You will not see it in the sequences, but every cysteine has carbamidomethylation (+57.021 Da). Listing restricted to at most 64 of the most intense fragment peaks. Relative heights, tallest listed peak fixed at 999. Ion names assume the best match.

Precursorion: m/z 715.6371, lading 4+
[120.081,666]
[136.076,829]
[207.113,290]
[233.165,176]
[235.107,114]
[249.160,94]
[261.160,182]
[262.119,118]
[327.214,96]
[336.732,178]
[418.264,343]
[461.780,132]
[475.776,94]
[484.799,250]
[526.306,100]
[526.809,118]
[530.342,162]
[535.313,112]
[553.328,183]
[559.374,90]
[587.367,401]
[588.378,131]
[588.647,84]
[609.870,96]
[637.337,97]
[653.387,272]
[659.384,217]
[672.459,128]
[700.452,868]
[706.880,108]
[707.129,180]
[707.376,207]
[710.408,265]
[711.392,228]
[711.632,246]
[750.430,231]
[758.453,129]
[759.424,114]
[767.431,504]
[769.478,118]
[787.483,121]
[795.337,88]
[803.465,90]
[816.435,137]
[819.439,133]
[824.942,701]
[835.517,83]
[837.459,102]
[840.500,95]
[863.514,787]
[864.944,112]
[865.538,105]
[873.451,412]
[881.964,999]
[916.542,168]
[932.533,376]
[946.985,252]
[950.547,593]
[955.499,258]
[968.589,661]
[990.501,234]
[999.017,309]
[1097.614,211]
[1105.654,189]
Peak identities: 530.342 [y4+]; 659.384 [y5+]; 758.453 [y6+]; 968.589 [y8+]; 484.799 [y8++]; 1105.654 [y9+]; 553.328 [y9++]; 609.870 [y10++]; 653.387 [y11++]; 710.408 [y12++]; 767.431 [y13++]; 824.942 [y14++]; 881.964 [y15++]; 955.499 [y16++]; 637.337 [y16+++]; 999.017 [y17++]; 327.214 [b3+]; 587.367 [b5+]; 700.452 [b6+]; 863.514 [b7+]; 950.547 [b8+]; 475.776 [b8++]; 1097.614 [b9+]; 816.435 [y14-NH3++]; 873.451 [y15-NH3++]; 946.985 [y16-NH3++]; 990.501 [y17-NH3++]; 932.533 [b8-H2O+]; 559.374 [a5+]; 672.459 [a6+]; 835.517 [a7+]; 207.113 [int(SF-CO)]; 233.165 [int(LF-CO)]; 235.107 [int(SF)]; 261.160 [int(LF)]; 262.119 [int(FN)]; 120.081 [Imm-F]; 136.076 [Imm-Y]
Peptide matches: {"LGRLFLYSFNDNNSIHPLVEVQRK": "secure"}
Chemical formula: C130H203N37O36
Precursor mass error: +0.1 ppm
Matched intensity: 77%
Neutral mass: 2858.519 Da
Order not fixed by the main ion series: L1-R3, L4-F5, P17-L18, V21-K24

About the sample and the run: Biological source: Homo sapiens. Proteins were proteolysed with trypsin. MS/MS fragmentation: HCD.